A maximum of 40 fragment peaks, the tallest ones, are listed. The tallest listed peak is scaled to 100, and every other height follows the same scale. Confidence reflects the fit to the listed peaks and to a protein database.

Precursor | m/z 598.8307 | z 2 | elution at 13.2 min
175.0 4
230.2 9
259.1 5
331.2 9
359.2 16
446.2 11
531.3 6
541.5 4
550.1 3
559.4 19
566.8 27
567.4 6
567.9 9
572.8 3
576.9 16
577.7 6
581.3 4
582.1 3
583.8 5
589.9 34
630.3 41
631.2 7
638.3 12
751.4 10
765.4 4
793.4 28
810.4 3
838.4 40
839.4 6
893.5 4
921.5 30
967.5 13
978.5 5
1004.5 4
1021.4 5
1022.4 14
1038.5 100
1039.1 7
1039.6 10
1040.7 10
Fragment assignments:
y1 +R: 175.0
y4 +YQT: 567.4
y5 +A: 638.3
y6 +I: 751.4
y7 +S: 838.4
b1 +(+229.16)-E: 359.2
b2 +S: 446.2
b3 +I: 559.4
b4 +A: 630.3
b5 +Y: 793.4
b6 +Q: 921.5
b7 +T: 1022.4
y2-NH3: 259.1
y4-NH3: 550.1
b7-H2O: 1004.5
a1: 331.2
a3: 531.3
a5: 765.4
a6: 893.5
prec-H2O^2: 589.9
b4 iso1: 631.2
y7 iso1: 839.4
Putative peptide: (+229.16)-ESIAYQTR, secure
Modified residues: a TMT 6/10/11-plex tag on the N-terminus
Theoretical neutral mass: 1195.6400 Da
Precursor mass error: +5.7 ppm
Share of listed intensity explained: 57%
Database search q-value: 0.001
Protein: Glycerol kinase (glpK, P0A6F4)
Neutral mass: 1195.647 Da
Termini: one end was not made by the enzyme
Stretches of unproven order: none

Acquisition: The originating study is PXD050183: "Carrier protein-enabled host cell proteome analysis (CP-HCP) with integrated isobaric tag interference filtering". In terms of species, the sample is from Escherichia coli. The study tests how a high-abundance recombinant protein (BSA) interferes with quantification of E. coli host cell proteins in TMT-multiplexed carrier-proteome experiments. It compares MS2 and MS3 (SPS with real-time search) acquisition methods and introduces an interference detection channel to flag co-isolation and co-fragmentation. Experimental condition: strain: DH5-alpha; material: cell lysate digest; medium: LB broth. The protease here was trypsin. The fragmentation method was CID, and the measurements were made on Orbitrap Fusion. Low-resolution MS/MS; allow 0.5 m/z on fragment masses.